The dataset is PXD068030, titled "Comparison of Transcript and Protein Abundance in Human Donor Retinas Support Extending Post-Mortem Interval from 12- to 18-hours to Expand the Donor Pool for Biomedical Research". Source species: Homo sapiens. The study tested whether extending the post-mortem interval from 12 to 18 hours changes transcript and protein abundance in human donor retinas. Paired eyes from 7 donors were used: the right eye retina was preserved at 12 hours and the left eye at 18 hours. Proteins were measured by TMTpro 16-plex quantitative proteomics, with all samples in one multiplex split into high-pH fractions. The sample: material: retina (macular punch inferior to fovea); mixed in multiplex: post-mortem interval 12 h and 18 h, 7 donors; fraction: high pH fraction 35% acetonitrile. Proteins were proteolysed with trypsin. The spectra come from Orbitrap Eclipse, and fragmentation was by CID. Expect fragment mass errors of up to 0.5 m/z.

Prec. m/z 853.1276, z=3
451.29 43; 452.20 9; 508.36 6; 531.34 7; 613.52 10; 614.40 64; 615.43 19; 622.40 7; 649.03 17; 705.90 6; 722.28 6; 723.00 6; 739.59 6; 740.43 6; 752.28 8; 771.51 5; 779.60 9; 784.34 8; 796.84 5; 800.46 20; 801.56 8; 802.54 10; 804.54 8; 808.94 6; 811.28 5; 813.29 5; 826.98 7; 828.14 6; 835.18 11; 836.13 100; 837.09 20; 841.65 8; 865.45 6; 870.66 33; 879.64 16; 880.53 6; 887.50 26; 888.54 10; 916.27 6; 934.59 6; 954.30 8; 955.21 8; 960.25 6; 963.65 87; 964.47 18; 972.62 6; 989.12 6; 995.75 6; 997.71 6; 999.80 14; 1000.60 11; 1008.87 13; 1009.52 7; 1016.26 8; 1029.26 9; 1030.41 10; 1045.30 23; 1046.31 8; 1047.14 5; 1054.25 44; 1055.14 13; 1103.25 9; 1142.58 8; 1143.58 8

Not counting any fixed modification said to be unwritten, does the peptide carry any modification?
Yes. What should be reported: a TMTpro tag on the N-terminus and a TMTpro tag on K15.

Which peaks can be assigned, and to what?
  451.29 y(1)
  614.40 y(2)
  800.46 y(3)
  887.50 y(4)
  1000.60 y(5)
  1142.58 b(6)
  779.60 b(10)++
  836.13 b(11)++
  879.64 b(12)++
  1054.25 b(14)++
  826.98 b(11)-H2O++
  870.66 b(12)-H2O++
  963.65 b(13)-H2O++
  613.52 b(7)-H2O++ or y(7)-H2O++
  649.03 b(8)-H2O++ or y(8)-H2O++
  452.20 y(1) M+1
  615.43 y(2) M+1
  801.56 y(3) M+1
  888.54 y(4) M+1

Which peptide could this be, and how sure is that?
(tmtpro)-EYWFVLTAENLSWYK(tmtpro)
Certainty: confident

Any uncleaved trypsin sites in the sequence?
Missed sites: 0.

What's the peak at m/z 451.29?
m/z 451.29, ion y(1), the last residue (K), charge 1+.